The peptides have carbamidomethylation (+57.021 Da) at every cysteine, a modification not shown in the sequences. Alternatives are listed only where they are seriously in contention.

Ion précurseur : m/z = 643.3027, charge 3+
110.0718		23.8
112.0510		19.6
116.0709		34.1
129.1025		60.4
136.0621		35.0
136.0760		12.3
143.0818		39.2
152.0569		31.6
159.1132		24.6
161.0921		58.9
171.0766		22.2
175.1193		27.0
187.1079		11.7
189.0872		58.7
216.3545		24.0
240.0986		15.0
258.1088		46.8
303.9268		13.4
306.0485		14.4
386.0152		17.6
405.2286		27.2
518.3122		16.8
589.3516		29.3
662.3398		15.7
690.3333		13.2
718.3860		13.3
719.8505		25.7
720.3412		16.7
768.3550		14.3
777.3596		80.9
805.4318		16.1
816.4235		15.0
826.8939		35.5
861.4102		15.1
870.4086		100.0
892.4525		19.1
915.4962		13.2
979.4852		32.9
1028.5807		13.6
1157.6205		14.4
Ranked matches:
1. STSVDDTDKSSSEAIMVR [very high]
Elemental formula: C76H130N22O34S
Mass error: +1.2 ppm
Explained intensity: 62%
Bond coverage: 13 of 17
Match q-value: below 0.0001
Protein: Cordon-bleu protein-like 1 (Cobll1, Q3UMF0)
Position in protein: 364-381
Residues the ladder does not order: S1-T2, T7-K9, M16-V17
What each peak is:
internal SV-CO: 159.1132
a2: 161.0921
b2-H2O: 171.0766
y1: 175.1193
internal SV: 187.1079
b2: 189.0872
b3-H2O: 258.1088
y3: 405.2286
y4: 518.3122
y5: 589.3516
y12^2+: 662.3398
y6: 718.3860
y13^2+: 719.8505
y14-H2O^2+: 768.3550
y14^2+: 777.3596
y7: 805.4318
y15^2+: 826.8939
y16-H2O^2+: 861.4102
y16^2+: 870.4086
y8: 892.4525
y9: 979.4852
Further peaks fit a co-eluting peptide: KELVEAQELAR [z=2] - y7 816.4235, y8 915.4962, y9 1028.5807, y10 1157.6205

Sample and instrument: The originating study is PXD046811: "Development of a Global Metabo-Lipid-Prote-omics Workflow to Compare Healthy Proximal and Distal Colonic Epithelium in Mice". Sample source (organism): Mus musculus. The sample: genotype: wild type; health: healthy. Digestion of the proteins employed trypsin. Recorded with HCD fragmentation (instrument: Q Exactive HF-X).